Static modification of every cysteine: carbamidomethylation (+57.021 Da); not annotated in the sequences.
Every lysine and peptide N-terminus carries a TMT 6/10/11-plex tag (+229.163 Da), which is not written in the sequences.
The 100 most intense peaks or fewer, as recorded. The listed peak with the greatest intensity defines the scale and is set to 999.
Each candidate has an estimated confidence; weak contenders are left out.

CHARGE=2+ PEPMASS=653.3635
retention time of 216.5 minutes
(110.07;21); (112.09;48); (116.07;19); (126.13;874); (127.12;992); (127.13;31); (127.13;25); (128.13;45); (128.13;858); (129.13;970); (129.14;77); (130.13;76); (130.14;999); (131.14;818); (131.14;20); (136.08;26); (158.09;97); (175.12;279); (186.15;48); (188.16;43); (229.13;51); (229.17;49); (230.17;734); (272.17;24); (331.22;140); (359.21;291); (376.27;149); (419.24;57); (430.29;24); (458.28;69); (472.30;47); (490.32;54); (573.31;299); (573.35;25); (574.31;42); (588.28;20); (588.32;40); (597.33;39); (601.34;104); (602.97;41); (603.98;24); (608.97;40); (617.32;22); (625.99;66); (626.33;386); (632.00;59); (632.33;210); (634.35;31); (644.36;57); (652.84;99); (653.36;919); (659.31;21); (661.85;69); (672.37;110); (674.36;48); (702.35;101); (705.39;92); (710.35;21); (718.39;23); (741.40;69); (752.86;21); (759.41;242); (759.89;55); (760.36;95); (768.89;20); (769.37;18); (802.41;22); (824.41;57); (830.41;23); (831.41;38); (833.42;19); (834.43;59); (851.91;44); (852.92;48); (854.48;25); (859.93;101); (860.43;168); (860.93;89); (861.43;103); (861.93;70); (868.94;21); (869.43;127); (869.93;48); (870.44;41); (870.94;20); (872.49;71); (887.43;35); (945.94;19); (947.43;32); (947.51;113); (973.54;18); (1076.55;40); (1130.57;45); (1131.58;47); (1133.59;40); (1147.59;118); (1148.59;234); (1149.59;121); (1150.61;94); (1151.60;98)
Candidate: ELEASLTSAR, probability 99%
Formula: C52[13C]4H97N14[15N]O20
Calculated monoisotopic mass: 1304.7139 Da
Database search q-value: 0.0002
Order not fixed by the main ion series: S8-A9
Ions assigned: 130.14 (reporter), 127.12 (reporter), 129.13 (reporter), 653.36 (parent 2+), 126.13 (reporter), 128.13 (reporter), 131.14 (reporter), 230.17 (whole tag), 359.21 (b1), 175.12 (y1), 759.41 (b5), 331.22 (a1), 947.51 (y9), 672.37 (b4), 601.34 (b3), 158.09 (y1-NH3), 705.39 (y7), 129.14 (reporter), 130.13 (reporter), 872.49 (b6), 741.40 (b5-H2O), 834.43 (y8), 644.36 (parent-H2O 2+), 229.13 (y2-NH3), 112.09 (imm(R-NH3)), 472.30 (b2), 128.13 (reporter), 127.13 (reporter), 634.35 (y6), 854.48 (b6-H2O), 127.13 (reporter), 573.35 (a3), 617.32 (y6-NH3), 131.14 (reporter), 973.54 (b7)

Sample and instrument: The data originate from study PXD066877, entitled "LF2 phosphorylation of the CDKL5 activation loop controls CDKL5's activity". Biological source: Chlamydomonas reinhardtii. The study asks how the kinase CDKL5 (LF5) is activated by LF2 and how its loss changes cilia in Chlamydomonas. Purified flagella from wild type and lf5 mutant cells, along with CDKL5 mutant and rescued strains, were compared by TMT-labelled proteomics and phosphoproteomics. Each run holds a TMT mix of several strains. The sample: method: TMT 6-plex, Q Exactive Plus. Protease: trypsin. Which fragmentation method? HCD.